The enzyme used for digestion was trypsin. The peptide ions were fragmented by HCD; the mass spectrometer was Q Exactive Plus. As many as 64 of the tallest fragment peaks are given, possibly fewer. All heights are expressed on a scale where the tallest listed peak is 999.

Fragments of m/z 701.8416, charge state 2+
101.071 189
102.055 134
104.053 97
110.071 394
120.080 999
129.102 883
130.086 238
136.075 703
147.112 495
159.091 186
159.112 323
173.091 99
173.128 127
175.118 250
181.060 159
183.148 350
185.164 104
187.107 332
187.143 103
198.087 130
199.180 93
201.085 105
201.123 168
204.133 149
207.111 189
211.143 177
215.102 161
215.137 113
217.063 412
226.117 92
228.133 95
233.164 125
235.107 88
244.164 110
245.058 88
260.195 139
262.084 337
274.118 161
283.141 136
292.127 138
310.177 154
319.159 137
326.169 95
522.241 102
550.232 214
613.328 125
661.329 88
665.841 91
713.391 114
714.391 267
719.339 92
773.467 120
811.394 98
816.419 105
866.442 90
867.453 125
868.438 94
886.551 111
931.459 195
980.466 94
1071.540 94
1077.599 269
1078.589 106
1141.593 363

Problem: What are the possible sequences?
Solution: {"M[Oxidation]NPIDVM[Oxidation]FLYK": "almost certain, 99%"}

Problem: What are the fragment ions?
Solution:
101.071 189 n/a
102.055 134 n/a
104.053 97 immonium M
110.071 394 n/a
120.080 999 immonium F
129.102 883 y1-18
130.086 238 y1-17
136.075 703 immonium Y
147.112 495 y1
159.091 186 n/a
159.112 323 n/a
173.091 99 n/a
173.128 127 n/a
175.118 250 n/a
181.060 159 n/a
183.148 350 n/a
185.164 104 n/a
187.107 332 n/a
187.143 103 n/a
198.087 130 b2-64
199.180 93 n/a
201.085 105 n/a
201.123 168 n/a
204.133 149 n/a
207.111 189 n/a
211.143 177 n/a
215.102 161 n/a
215.137 113 n/a
217.063 412 n/a
226.117 92 n/a
228.133 95 n/a
233.164 125 n/a
235.107 88 n/a
244.164 110 n/a
245.058 88 b2-17
260.195 139 n/a
262.084 337 b2
274.118 161 n/a
283.141 136 n/a
292.127 138 n/a
310.177 154 y2
319.159 137 n/a
326.169 95 int PID
522.241 102 n/a
550.232 214 n/a
613.328 125 n/a
661.329 88 n/a
665.841 91 n/a
713.391 114 n/a
714.391 267 n/a
719.339 92 int PIDVM[Oxidation]F
773.467 120 n/a
811.394 98 n/a
816.419 105 y6
866.442 90 n/a
867.453 125 y7-64
868.438 94 n/a
886.551 111 n/a
931.459 195 y7
980.466 94 n/a
1071.540 94 n/a
1077.599 269 y9-64
1078.589 106 n/a
1141.593 363 y9

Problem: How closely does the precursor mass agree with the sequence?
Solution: Using the theoretical m/z of 701.8409, one obtains an error of +1.0 ppm.

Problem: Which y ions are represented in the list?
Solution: y1, y2, y6, y7 and y9.